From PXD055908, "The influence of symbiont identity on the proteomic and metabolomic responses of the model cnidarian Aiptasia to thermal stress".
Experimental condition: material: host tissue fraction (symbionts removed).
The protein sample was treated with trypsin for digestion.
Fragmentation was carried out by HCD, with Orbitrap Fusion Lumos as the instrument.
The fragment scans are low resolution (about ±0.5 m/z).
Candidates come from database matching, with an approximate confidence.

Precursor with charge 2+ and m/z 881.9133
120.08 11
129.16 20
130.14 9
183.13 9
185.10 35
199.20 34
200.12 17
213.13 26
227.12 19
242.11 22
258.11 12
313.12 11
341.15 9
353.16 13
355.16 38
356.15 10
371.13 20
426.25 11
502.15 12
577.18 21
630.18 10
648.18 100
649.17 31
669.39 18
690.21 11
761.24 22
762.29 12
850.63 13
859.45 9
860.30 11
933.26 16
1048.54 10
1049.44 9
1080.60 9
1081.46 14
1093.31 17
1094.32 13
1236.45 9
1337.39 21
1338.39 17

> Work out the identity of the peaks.
120.08: F immonium; 199.20: a2; 227.12: b2; 355.16: b3; 356.15: b3 isotope; 426.25: b4; 630.18: y5-H2O; 648.18: y5; 649.17: y5 isotope; 669.39: y11^2; 761.24: y6; 762.29: y6 isotope; 933.26: y8; 1093.31: y9; 1094.32: y9 isotope; 1337.39: y11; 1338.39: y11 isotope

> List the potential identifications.
IIQAPFC(+57.02)GDIPC(+57.02)EDK [high]

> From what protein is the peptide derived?
Bifunctional glutamate/proline--tRNA ligase (A0A913YA95), residues 1396 to 1410.